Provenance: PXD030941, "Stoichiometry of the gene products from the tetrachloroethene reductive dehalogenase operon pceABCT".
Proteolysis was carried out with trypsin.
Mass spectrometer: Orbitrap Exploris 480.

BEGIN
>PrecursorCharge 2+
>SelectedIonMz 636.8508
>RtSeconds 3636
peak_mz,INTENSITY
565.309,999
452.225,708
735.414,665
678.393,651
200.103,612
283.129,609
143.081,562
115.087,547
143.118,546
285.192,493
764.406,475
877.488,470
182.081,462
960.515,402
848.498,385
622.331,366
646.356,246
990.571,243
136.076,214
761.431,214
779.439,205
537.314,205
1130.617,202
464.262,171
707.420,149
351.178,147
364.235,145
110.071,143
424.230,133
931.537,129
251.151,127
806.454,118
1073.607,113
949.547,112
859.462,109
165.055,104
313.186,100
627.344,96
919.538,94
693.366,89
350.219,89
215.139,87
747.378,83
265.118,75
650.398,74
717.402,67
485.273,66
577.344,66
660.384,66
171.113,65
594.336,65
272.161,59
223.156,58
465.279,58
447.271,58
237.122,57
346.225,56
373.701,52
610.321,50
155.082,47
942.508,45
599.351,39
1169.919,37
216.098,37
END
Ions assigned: {"imm H": 110.071, "a2": 115.087, "imm Y": 136.076, "b2": 143.081, "internal-GI-CO": 143.118, "internal-GI": 171.113, "y1": 182.081, "b3": 200.103, "internal-IT": 215.139, "internal-TN": 216.098, "internal-HI-CO": 223.156, "internal-HI": 251.151, "y2-H2O": 265.118, "internal-GIT": 272.161, "y2": 283.129, "a4": 285.192, "b4": 313.186, "internal-VHI": 350.219, "internal-NVH": 351.178, "internal-HII": 364.235, "b8-H2O²⁺": 373.701, "internal-TNVH": 452.225, "internal-NVHI": 464.262, "internal-HIIT": 465.279, "a7": 599.351, "b7-NH3": 610.321, "b7": 627.344, "y5": 646.356, "b8-NH3": 747.378, "b8": 764.406, "y7": 859.462, "b9": 877.488, "y8-H2O": 942.508, "y8": 960.515, "b10": 990.571, "y9": 1073.607, "y10": 1130.617}
Interpretation: AAGITNVHIITY, 0.99
Mods: none | Molecular formula: C58H93N15O17 | Calculated monoisotopic mass: 1271.6874 Da | Mass error: -0.3 ppm | Share of listed intensity explained: 62% | Observed mass: 1271.687 Da | Cleavage: one end was not made by the enzyme | Residues whose order the peaks leave open: N6-V7